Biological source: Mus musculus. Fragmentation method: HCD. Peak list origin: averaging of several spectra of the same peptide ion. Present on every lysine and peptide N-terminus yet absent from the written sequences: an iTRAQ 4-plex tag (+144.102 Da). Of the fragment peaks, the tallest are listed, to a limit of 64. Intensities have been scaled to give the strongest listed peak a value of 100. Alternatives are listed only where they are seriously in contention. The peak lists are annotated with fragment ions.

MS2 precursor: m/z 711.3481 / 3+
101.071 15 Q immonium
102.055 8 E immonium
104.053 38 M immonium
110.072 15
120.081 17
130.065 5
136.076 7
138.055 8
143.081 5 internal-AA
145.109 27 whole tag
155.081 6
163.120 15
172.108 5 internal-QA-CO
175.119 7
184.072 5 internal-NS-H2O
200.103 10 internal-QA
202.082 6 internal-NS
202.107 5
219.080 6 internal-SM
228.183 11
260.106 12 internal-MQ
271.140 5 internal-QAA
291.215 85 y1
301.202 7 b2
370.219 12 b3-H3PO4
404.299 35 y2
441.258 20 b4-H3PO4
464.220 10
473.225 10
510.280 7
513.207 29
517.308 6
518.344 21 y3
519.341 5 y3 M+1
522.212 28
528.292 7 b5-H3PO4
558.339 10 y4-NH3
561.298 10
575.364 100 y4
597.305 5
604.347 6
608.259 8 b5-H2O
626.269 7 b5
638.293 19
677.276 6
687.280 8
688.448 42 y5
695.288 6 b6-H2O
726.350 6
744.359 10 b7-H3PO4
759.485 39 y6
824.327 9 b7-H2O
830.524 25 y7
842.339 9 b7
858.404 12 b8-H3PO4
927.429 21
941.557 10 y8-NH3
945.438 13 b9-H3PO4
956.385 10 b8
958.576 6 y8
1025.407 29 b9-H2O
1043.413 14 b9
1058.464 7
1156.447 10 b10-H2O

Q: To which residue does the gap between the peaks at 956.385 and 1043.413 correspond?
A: For a gap of 87.028, the match is serine (S), with residue mass 87.032.

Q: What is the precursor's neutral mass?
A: From (m/z − 1.00728) × 3 we get 2131.022 Da.

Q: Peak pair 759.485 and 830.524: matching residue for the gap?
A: Gap: 71.039 | Match: alanine (A) | Residue mass: 71.037

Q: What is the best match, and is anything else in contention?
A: VGS(+79.97)ASSENSMQAALGNLK (98%)

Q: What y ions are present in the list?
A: y1, y2, y3, y4, y5, y6, y7 and y8.

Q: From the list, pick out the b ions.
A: b2, b5, b7, b8 and b9.